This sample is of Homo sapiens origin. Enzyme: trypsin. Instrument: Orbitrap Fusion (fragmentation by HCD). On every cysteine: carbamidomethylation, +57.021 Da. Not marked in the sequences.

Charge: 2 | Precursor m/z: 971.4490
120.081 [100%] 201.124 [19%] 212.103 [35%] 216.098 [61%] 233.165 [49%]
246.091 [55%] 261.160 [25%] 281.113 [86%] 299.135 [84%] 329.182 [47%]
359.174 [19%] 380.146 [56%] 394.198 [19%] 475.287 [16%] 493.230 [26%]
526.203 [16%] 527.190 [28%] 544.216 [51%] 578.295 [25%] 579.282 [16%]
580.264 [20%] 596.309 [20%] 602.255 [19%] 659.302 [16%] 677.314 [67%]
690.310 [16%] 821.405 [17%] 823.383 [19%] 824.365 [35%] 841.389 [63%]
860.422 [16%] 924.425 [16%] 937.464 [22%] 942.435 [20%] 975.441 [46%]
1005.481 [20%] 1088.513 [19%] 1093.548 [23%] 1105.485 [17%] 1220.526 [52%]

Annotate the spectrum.
ion	m/z
y2 +FD	281.113
y3 +L	394.198
b2 +MN	246.091
b5 +PNS	544.216
b8 +PSI	841.389
b9 +T	942.435
b11 +YD	1220.526
b5-H2O	526.203
b5-NH3	527.190
b8-H2O	823.383
b8-NH3	824.365
b9-H2O	924.425
int(SI)	201.124
int(NP)	212.103
int(SQ)	216.098
int(LF-CO)	233.165
int(LF)	261.160
int(PNS)	299.135
int(ISQ)	329.182
int(TYD)	380.146
int(ITYD)	493.230
int(PSITYD)	677.314
immonium F	120.081

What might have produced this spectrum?
MNPNSPSITYDISQLFD (confidence 0.99)